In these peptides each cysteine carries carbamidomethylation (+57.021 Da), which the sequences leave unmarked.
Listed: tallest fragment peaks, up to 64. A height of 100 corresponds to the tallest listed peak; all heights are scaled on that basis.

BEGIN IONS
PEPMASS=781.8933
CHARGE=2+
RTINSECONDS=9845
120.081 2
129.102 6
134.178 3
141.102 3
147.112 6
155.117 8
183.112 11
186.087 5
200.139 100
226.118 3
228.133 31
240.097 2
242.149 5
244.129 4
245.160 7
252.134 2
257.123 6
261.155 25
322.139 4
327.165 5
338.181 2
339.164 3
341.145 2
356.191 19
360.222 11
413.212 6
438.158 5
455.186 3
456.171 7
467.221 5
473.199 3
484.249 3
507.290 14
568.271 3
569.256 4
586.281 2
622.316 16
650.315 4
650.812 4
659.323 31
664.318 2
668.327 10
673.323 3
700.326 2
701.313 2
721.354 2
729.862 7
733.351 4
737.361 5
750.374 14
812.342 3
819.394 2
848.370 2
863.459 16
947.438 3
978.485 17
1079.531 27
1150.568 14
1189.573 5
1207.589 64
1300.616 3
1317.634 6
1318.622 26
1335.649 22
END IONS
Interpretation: no peptide assigned
Observed mass: 1561.772 Da

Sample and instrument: Enzyme used for proteolysis: trypsin. Measured on Q Exactive (HCD).